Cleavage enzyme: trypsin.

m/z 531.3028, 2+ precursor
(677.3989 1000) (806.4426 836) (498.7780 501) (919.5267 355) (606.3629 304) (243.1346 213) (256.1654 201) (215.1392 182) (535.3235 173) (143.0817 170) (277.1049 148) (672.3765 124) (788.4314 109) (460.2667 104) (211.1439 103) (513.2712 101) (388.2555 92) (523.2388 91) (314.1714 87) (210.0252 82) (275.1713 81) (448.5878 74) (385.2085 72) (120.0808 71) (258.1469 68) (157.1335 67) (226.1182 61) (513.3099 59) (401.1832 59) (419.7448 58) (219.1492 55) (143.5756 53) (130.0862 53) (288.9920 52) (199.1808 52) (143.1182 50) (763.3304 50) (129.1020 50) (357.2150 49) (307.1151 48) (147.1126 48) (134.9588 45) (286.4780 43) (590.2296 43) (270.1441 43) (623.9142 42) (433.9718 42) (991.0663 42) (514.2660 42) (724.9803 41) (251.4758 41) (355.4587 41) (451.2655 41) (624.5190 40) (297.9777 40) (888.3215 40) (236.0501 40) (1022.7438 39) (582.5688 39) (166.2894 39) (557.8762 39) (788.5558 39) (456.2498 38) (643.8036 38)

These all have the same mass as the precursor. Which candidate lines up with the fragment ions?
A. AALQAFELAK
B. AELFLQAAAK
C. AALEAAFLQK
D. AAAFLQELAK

AALEAAFLQK, labeled C. b and y ion matches: 6 for A, 2 for B, 13 for C and 4 for D.

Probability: 99%
Fragment assignments:
120.08: immonium F
129.10: y(1)-H2O
130.09: y(1)-NH3
143.08: b(2)
147.11: y(1)
215.14: int(LE-CO)
243.13: int(LE)
256.17: b(3)
258.15: y(2)-NH3
275.17: y(2)
314.17: int(ALE)
357.22: a(4)
385.21: b(4)
388.26: y(3)
451.27: y(8)-H2O++
456.25: b(5)
460.27: y(8)++
535.32: y(4)
606.36: y(5)
677.40: y(6)
788.43: y(7)-H2O
806.44: y(7)
919.53: y(8)